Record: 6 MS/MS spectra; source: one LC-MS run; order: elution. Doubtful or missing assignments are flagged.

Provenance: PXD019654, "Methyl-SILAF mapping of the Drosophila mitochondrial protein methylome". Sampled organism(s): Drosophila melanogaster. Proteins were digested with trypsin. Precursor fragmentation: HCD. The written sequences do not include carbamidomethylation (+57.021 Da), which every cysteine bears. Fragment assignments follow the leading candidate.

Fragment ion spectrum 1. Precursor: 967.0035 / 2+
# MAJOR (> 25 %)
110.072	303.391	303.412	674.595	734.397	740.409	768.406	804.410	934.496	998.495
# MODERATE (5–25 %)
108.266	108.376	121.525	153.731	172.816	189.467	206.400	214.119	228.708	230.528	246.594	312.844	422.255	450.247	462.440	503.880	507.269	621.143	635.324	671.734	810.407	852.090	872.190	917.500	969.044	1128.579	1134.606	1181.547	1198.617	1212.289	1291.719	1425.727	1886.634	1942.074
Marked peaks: y8 (804.410), y10 +GH (998.495), y12 +SI (1198.617), y15 +GAV (1425.727), y17++ +HG (810.407), b2 +VN (214.119), b4 +VH (450.247), b5 +G (507.269), b7 +GA (635.324), b8 +V (734.397), b10 +SI (934.496), b12 +GH (1128.579), y8-CH4SO (740.409), y12-CH4SO (1134.606), b10-NH3 (917.500), a4 (422.255), Imm-H (110.072)
Top candidate: VNVHGGAVSIGHPIGM(ox)SGAR at M+1
Est. probability: 90%
Other contenders: none in contention
Modified residues: oxidation on M16 | Elemental formula: C81H134N28O25S | Organism: Drosophila melanogaster

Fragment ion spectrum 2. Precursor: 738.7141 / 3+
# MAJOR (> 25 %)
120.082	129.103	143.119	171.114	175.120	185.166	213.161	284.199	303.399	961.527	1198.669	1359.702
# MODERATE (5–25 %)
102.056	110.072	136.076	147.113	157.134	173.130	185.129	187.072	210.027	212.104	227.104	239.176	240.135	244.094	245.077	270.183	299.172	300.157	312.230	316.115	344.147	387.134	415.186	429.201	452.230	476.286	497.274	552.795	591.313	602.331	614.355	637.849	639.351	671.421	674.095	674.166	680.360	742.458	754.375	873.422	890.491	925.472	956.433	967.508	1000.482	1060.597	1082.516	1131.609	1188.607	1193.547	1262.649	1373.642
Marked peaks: y1 +K (147.113), y4 +KNS (476.286), y5 +D (591.313), y6 +Y (754.375), y9 +DNV (1082.516), y11 +YQ (1373.642), y17++ (1000.482), b2 +VL (213.161), b3 +V (312.230), y1-H2O (129.103), y10-NH3 (1193.547), a2 (185.166), internal VLA (284.199), internal LAD (300.157), internal ADE (316.115), internal DEV (344.147), internal ADEV (415.186), internal LADE (429.201), Imm-E (102.056), Imm-Y (136.076)
Top candidate: VLVLADEVYQDNVYDKNSK at M+2
Est. probability: 99%
Other contenders: none in contention
Modified residues: none | Elemental formula: C98H154N24O34 | Organism: Drosophila melanogaster

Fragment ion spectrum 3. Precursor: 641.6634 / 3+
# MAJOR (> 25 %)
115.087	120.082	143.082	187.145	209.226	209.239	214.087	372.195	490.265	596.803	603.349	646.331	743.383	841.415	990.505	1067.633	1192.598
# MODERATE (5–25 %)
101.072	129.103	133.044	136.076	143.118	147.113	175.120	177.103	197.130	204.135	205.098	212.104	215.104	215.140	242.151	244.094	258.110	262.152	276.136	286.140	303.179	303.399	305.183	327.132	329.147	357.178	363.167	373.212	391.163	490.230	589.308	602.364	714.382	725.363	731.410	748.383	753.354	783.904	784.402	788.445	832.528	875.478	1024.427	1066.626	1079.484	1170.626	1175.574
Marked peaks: y1 +K (147.113), y2 +G (204.135), y3 +T (305.183), y5 +GQ (490.265), y6 +I (603.349), y7 +Q (731.410), y11 (1192.598), y11++ (596.803), y12++ +V (646.331), y14++ +GF (748.383), y15++ +A (783.904), y16++ +D (841.415), b2 +AA (143.082), b3 +V (242.151), b4 +D (357.178), b11 (1079.484), y1-H2O (129.103), y7-NH3 (714.382), y11-NH3 (1175.574), a2 (115.087), internal GF-CO (177.103), internal VP (197.130), internal GF (205.098), internal PN (212.104), internal VD (215.104), internal DAG (244.094), internal AGF (276.136), internal AVD (286.140), internal DAGF (391.163), Imm-Q (101.072), Imm-F (120.082), y15++ iso1 (784.402)
Top candidate: AAVDAGFVPNDLQIGQTGK plus a sodium ion in place of a proton (+21.982 Da), site not determined
Est. probability: 90%
Other contenders: none in contention
Organism: Drosophila melanogaster

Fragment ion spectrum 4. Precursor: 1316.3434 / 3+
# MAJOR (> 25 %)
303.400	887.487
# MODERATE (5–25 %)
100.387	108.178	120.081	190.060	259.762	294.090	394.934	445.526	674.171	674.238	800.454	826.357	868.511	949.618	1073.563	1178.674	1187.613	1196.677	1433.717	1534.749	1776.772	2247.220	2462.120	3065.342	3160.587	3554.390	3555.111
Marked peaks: y8 (800.454), y9 +S (887.487), y10 +W (1073.563), y13 +CTV (1433.717), y14 +T (1534.749), b7 (868.511), b11 (1196.677), b11-H2O (1178.674)
Top candidate: KHQVYIVGGTIPELGENDAIYNTCTVWSPTGDLVAK at M+1
Est. probability: 55%
Other contenders: none in contention

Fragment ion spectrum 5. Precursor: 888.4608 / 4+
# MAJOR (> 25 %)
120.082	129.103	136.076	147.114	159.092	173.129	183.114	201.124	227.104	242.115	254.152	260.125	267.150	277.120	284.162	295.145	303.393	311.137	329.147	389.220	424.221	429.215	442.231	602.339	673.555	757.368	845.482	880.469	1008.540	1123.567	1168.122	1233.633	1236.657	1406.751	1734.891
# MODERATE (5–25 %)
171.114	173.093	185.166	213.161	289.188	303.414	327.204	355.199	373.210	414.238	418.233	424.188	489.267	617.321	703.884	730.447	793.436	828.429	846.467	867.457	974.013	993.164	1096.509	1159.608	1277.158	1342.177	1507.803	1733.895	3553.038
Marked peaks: y1 +K (147.114), y3 +AA (289.188), y4 +E (418.233), y5 +A (489.267), y7 +KL (730.447), y8 +D (845.482), y9 +Y (1008.540), y10 +D (1123.567), y11 +I (1236.657), y13 +GI (1406.751), y13++ (703.884), y14 +T (1507.803), y16 +PE (1733.895), y18++ +VN (974.013), y21++ +PYK (1168.122), y22++ +M (1233.633), y23++ +S (1277.158), b2 +IS (201.124), b4 +AT (373.210), b8 (867.457), y1-H2O (129.103), y8-H2O++ (414.238), y21-NH3++ (1159.608), b2-H2O (183.114), b3-H2O (254.152), b4-H2O (355.199), b5-H2O (442.231), a2 (173.129), internal GI (171.114), internal AT (173.093), internal PE (227.104), internal SAT-H2O (242.115), internal SAT (260.125), internal FF-CO (267.150), internal FE (277.120), internal FF (295.145), internal PYK (389.220), internal FFE (424.188), Imm-F (120.082), Imm-Y (136.076), y16 iso1 (1734.891)
Top candidate: ISATSIFFESMPYKVNPETGIIDYDKLAEAAK at M+2
Est. probability: 99%
Other contenders: none in contention
Modified residues: none | Elemental formula: C162H250N36O51S | Organism: Drosophila melanogaster

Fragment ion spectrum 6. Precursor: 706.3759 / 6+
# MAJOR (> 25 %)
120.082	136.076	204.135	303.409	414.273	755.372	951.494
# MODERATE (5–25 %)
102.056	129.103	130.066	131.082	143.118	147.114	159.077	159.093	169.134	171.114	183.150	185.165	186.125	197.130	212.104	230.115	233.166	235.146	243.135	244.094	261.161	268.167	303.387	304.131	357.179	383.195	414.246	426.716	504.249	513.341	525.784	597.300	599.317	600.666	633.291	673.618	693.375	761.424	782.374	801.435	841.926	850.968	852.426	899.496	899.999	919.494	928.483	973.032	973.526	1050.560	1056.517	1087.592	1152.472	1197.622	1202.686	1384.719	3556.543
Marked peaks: y1 +K (147.114), y2 +G (204.135), y4 +PI (414.273), y5 +V (513.341), y11 (1202.686), y15++ (801.435), y16++ +V (850.968), y17++ +P (899.496), y18++ +F (973.032), y21++ +GTA (1087.592), b2 +SA (159.077), b7 (755.372), b8 +P (852.426), b8++ (426.716), b9 +V (951.494), b10 +V (1050.560), b10++ (525.784), b11 +F (1197.622), b11++ (599.317), b15++ (841.926), y1-H2O (129.103), y2-H2O (186.125), a2 (131.082), internal VA-CO (143.118), internal PV-CO (169.134), internal VA (171.114), internal PV (197.130), internal GTA-H2O (212.104), internal GTA (230.115), internal FL-CO (233.166), internal LE (243.135), internal EN (244.094), internal FL (261.161), internal PVA (268.167), internal LEN (357.179), internal PVAD (383.195), internal FLEN (504.249), Imm-E (102.056), Imm-F (120.082), Imm-Y (136.076), y17++ iso1 (899.999), y18++ iso1 (973.526)
Top candidate: SAIRDPDPVVFLENELVYGTAFPVADNVADKDFLVPIGK at M+2
Est. probability: 90%
Other contenders: none in contention
Modified residues: none | Elemental formula: C195H300N46O59 | Organism: Drosophila melanogaster